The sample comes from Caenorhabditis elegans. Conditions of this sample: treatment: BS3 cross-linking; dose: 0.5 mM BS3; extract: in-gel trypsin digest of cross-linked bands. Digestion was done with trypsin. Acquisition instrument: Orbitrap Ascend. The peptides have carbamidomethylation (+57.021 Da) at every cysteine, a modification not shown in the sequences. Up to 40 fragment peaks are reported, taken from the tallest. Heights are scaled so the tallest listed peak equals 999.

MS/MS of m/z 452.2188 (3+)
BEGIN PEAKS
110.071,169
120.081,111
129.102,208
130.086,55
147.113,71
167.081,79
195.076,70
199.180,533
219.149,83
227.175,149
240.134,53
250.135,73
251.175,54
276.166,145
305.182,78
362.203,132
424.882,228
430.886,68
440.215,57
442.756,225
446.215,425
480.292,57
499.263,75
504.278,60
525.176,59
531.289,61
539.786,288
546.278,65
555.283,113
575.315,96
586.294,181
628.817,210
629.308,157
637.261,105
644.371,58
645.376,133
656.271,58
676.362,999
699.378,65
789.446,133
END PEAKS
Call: (+42.01)-SM(+15.99)HELISHGGTK
Estimated confidence: 80%
Measured neutral mass: 1353.635 Da
Fragment ions: {"imm(H)": 110.071, "y1-H2O": 129.102, "y1-NH3": 130.086, "y1": 147.113, "y5 2+": 250.135, "y3": 305.182, "y4": 362.203, "precursor-CH4SO 3+": 430.886, "precursor-H2O 3+": 446.215, "y5": 499.263, "b4-H2O": 525.176, "y10 2+": 539.786, "y6": 586.294, "b5": 656.271, "y7": 699.378}